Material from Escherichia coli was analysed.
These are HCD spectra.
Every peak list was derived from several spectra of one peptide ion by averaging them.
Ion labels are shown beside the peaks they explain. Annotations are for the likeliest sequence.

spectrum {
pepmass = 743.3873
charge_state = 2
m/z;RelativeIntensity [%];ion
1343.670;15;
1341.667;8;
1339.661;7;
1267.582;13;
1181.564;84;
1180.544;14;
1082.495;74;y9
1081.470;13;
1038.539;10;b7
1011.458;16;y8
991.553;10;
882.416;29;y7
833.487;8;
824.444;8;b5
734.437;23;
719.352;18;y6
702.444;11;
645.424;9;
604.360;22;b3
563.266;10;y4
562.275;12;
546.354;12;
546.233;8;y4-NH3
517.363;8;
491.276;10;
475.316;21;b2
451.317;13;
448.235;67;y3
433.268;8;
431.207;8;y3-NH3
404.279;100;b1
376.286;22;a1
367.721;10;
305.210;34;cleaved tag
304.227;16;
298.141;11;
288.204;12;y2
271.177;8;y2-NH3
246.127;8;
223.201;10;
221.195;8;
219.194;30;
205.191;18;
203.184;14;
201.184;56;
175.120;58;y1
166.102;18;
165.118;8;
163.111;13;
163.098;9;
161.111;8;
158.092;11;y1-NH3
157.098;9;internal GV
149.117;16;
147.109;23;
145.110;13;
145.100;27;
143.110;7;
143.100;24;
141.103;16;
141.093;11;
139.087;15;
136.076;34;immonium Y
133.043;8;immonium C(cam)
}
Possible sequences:
1. (itraq8)-VAEYGVDC(cam)LR (0.99)
Formula: C57[13C]7H104N17[15N]O20S | Explained intensity: 47% | Source protein: 4-hydroxy-3-methylbut-2-en-1-yl diphosphate synthase (flavodoxin) (ispG, P62620) | Location: 97-106 | Protein's organism: Escherichia coli